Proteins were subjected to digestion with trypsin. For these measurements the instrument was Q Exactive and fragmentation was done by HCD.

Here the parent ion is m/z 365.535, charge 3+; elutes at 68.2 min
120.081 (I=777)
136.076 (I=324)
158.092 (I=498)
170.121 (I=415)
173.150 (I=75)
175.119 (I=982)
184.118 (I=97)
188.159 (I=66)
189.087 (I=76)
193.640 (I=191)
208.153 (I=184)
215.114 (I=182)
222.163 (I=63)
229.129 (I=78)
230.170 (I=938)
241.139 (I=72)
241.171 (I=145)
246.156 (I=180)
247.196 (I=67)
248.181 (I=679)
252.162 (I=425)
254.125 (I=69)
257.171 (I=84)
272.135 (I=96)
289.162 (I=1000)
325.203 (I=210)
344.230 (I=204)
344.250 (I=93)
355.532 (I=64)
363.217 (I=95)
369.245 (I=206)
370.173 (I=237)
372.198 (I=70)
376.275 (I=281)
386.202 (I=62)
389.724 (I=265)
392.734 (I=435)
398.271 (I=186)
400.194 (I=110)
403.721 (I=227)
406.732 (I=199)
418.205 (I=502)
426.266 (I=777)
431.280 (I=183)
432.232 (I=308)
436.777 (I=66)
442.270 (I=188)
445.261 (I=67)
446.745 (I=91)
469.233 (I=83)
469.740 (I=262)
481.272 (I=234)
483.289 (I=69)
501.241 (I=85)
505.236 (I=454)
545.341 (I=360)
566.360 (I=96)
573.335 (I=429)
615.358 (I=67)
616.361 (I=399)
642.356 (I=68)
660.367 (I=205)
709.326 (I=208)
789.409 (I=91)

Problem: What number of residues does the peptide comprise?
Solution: Length: 8 residues.

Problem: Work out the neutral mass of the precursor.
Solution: 1093.583 Da [(m/z − 1.00728) × 3].

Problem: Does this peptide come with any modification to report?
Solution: Yes, it carries a TMT 6/10/11-plex tag on the N-terminus.

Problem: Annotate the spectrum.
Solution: 120.081 (F immonium), 158.092 (y1-NH3), 175.119 (y1), 193.640 (b1^2), 215.114 (y2-NH3), 230.170 (tag ion), 272.135 (y3-NH3), 289.162 (y3), 400.194 (y4-H2O), 403.721 (b5^2), 418.205 (y4), 426.266 (b2-NH3), 432.232 (b6^2), 505.236 (y5), 573.335 (b3-NH3), 660.367 (b4-NH3), 709.326 (y7), 789.409 (b5-NH3)

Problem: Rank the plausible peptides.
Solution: [TMT6plex]-RGFSEGGR
Confidence in the match: 0.99

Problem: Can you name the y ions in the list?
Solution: y1, y3, y4, y5 and y7.

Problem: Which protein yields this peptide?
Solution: Sarcoplasmic/endoplasmic reticulum calcium ATPase regulator ARLN (ARLN, Q8WVX3), residues 18 to 25.